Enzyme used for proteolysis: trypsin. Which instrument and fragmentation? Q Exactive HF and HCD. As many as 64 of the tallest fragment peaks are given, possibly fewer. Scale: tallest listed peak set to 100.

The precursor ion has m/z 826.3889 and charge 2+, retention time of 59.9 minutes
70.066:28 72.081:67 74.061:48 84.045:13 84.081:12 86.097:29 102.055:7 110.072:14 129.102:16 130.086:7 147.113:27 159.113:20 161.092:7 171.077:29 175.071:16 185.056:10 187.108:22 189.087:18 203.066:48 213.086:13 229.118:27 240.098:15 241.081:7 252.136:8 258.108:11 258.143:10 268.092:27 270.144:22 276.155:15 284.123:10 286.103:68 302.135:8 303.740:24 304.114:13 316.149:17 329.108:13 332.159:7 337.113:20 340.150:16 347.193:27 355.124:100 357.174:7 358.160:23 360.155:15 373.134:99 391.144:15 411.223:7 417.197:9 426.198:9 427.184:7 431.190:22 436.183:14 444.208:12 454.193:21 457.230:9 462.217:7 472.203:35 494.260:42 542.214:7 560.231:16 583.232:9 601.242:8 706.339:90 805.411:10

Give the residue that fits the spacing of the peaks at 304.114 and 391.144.
The two peaks differ by 87.030; this matches serine (S), residue mass 87.032.

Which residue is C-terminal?
Lysine (K)

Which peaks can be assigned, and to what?
147.113: y1+
276.155: y2+
347.193: y3+
494.260: y4+
706.339: y6+
805.411: y7+
203.066: b2+
304.114: b3+
391.144: b4+
129.102: y1-H2O+
130.086: y1-NH3+
258.143: y2-H2O+
185.056: b2-H2O+
286.103: b3-H2O+
373.134: b4-H2O+
472.203: b5-H2O+
601.242: b6-H2O+
175.071: a2+
159.113: int(SV-CO)
161.092: int(ST-CO)
171.077: int(ST-H2O)
187.108: int(SV)
189.087: int(ST)
213.086: int(PD)
229.118: int(VE)
316.149: int(SVE)
340.150: int(ELD-H2O)
358.160: int(ELD)
360.155: int(PDF)
417.197: int(TSVE)
427.184: int(DVPD)
431.190: int(PDFA)
457.230: int(VELD)
560.231: int(PDFAE)
70.066: immonium P
72.081: immonium V
74.061: immonium T
84.045: immonium E-H2O
84.081: immonium K-NH3
86.097: immonium L/I
102.055: immonium E

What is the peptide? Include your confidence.
DSTSVELDVPDFAEK (confidence 99%)